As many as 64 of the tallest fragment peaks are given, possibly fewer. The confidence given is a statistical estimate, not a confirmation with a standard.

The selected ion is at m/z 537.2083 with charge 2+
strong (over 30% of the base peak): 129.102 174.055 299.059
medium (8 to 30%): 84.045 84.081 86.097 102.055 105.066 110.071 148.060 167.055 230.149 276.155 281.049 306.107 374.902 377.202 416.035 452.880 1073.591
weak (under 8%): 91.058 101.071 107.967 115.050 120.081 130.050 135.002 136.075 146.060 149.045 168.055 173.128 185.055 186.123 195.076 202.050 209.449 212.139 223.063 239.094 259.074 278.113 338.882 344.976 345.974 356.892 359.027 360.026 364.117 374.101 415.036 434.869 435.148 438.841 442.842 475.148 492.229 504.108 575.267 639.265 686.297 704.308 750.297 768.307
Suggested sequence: SW[Dioxidation]EM[Oxidation]DTKE
Conf.: 40%
Not ruled out: something unlisted (60%)
Fragment ions:
m/z 84.045: immonium E-18
m/z 84.081: immonium K-17
m/z 102.055: immonium E
m/z 130.050: y1-18
m/z 148.060: y1
m/z 276.155: y2
m/z 278.113: a2
m/z 306.107: b2
m/z 377.202: y3
m/z 435.148: b3
m/z 492.229: y4
m/z 575.267: y5-64
m/z 639.265: y5
m/z 704.308: y6-64
m/z 750.297: y6-18
m/z 768.307: y6

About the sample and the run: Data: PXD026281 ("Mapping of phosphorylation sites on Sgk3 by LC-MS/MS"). The sample derives from Homo sapiens. Sample details: strain: HEK 293T cells (expression host); material: purified recombinant Sgk3 protein; extract: GluC digest. The protease used was Glu-C. Mass spectrometer used: Q Exactive. Fragment peaks have been charge-reduced to 1+ wherever their charge could be determined.